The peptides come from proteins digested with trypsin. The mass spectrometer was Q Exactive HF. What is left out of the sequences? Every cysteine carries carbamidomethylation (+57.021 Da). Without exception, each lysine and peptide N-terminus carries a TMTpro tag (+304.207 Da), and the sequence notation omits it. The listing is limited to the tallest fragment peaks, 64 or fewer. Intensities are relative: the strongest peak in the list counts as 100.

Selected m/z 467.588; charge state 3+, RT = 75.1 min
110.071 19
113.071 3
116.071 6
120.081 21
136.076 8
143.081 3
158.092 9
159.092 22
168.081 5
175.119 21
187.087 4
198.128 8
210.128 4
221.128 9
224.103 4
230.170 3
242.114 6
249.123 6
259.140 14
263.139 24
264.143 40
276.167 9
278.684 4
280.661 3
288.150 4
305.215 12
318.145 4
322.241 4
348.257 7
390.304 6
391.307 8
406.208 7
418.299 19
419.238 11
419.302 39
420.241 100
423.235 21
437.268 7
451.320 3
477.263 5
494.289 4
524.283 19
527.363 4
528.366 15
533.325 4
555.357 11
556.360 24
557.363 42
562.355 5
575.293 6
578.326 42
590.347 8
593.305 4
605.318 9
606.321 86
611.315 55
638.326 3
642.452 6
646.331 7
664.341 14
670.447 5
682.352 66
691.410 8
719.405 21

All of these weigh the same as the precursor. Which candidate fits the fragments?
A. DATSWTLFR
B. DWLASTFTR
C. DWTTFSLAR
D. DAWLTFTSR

B
Matches among the b and y ions: 2 for A, 9 for B, 3 for C and 3 for D.

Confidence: near certain
Peaks accounted for:
175.12	y1
276.17	y2
423.24	y3
524.28	y4
611.32	y5
682.35	y6
420.24	b1
606.32	b2
719.41	b3
158.09	y1-NH3
259.14	y2-NH3
406.21	y3-NH3
593.31	y5-H2O
664.34	y6-H2O
578.33	a2
691.41	a3
221.13	TF-CO internal
249.12	TF internal
120.08	immonium F
159.09	immonium W
305.22	intact tag